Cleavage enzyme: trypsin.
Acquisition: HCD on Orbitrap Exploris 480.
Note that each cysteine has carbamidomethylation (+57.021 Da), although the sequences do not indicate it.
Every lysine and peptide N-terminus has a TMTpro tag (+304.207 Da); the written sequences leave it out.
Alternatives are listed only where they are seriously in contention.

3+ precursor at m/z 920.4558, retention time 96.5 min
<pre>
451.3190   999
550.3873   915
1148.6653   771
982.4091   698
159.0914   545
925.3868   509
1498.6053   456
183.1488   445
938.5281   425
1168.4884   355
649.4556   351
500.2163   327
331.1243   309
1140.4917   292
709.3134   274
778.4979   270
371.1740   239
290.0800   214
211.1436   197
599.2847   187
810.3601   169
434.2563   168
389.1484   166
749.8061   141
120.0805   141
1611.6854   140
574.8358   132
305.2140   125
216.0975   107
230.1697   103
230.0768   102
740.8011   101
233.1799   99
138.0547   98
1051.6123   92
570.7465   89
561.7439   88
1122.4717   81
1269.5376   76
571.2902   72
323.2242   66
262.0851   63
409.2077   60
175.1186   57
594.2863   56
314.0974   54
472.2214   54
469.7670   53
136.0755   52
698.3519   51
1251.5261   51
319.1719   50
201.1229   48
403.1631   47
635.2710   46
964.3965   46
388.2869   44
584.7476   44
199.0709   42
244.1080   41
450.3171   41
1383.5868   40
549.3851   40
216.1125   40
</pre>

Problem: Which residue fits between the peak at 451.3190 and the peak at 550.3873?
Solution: A difference of 99.0683 is observed; it matches valine (V), residue mass 99.0684.

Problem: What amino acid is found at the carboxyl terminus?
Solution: That is lysine (K).

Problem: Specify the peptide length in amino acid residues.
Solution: Peptide length = 18 residues.

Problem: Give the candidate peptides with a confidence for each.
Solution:
1. ECDTDGWTNDIPICEVVK [very strong]

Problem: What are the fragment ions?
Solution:
451.3190  y1
550.3873  y2
649.4556  y3
778.4979  y4
938.5281  y5
469.7670  y5^2+
1051.6123  y6
1148.6653  y7
574.8358  y7^2+
434.2563  b1
594.2863  b2
709.3134  b3
810.3601  b4
925.3868  b5
982.4091  b6
1168.4884  b7
1269.5376  b8
1383.5868  b9
1498.6053  b10
1611.6854  b11
964.3965  b6-H2O
1251.5261  b8-H2O
1140.4917  a7
183.1488  internal-IP-CO
211.1436  internal-IP
216.0975  internal-TN
216.1125  internal-GW-CO
230.0768  internal-ND
244.1080  internal-GW
262.0851  internal-CE-CO
290.0800  internal-CE
331.1243  internal-TND
371.1740  internal-PIC
389.1484  internal-CEV
403.1631  internal-ICE
500.2163  internal-PICE
599.2847  internal-PICEV
698.3519  internal-PICEVV
159.0914  Imm-W
305.2140  whole tag

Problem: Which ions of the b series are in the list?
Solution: b1, b2, b3, b4, b5, b6, b7, b8, b9, b10 and b11.

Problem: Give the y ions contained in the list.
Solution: y1, y2, y3, y4, y5, y6 and y7.

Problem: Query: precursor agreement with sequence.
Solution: Expected m/z 920.4552; deviation +0.6 ppm.

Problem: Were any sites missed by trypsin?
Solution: Zero.